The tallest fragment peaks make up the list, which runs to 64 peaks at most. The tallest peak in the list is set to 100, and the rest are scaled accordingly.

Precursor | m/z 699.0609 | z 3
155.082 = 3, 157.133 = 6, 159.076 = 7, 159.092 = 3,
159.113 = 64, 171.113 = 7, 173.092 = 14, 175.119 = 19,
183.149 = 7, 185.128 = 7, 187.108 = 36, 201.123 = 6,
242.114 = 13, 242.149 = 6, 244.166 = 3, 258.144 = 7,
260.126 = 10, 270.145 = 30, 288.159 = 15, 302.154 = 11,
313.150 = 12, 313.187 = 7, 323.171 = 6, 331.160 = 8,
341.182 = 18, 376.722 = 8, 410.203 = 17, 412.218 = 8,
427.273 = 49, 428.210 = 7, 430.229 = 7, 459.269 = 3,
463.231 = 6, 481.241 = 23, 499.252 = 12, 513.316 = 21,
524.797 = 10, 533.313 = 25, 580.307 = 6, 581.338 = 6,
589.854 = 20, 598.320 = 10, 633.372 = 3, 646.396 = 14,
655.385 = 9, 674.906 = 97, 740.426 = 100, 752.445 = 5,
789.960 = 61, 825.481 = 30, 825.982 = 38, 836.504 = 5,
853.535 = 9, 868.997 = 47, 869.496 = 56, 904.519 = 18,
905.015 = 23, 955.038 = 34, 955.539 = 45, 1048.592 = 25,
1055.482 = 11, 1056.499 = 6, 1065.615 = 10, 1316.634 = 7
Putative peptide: SVTASAVMGLLPDALRPIAGR
Confidence in the match: 99%
Chemical formula: C91H159N27O27S
Precursor error: -0.5 ppm
Matched intensity: 87%
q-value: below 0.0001
Protein: Oligopeptide ABC transporter, ATP-binding protein (SPO1213, Q5LU45)
Species: Ruegeria pomeroyi
Precursor neutral mass: 2094.161 Da
Order taken from the database: S1-V2, P12-D13, A14-R16, P17-G20
Fragment assignments:
- 155.082: internal TA-H2O
- 157.133: internal AL-CO
- 159.076: internal AS
- 159.113: a2
- 171.113: internal AV
- 173.092: internal TA
- 175.119: y1
- 185.128: internal AL
- 187.108: b2
- 201.123: internal VT
- 242.114: internal TAS-H2O
- 242.149: internal IAG
- 258.144: internal SAV
- 260.126: internal TAS
- 270.145: b3-H2O
- 288.159: b3
- 302.154: internal AVM
- 331.160: internal TASA
- 341.182: b4-H2O
- 427.273: y8++
- 428.210: b5-H2O
- 499.252: b6-H2O
- 513.316: y5
- 524.797: y10-NH3++
- 533.313: y10++
- 581.338: y11-NH3++
- 589.854: y11++
- 598.320: b7-H2O
- 646.396: y12++
- 674.906: y13++
- 740.426: y14++
- 789.960: y15++
- 825.481: y16++
- 825.982: y16++ M+1
- 836.504: y8-NH3
- 853.535: y8
- 868.997: y17++
- 869.496: y17++ M+1
- 904.519: y18++
- 905.015: y18++ M+1
- 955.038: y19++
- 955.539: y19++ M+1
- 1048.592: y10-NH3
- 1065.615: y10

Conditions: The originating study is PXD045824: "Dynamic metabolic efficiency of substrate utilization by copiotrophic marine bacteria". Species listed for the study: Alteromonas macleodii and Ruegeria pomeroyi DSS-3. The sample: strain: DSS-3; material: cells; medium: acetate. The digesting enzyme was trypsin. For these measurements the instrument was Orbitrap Fusion.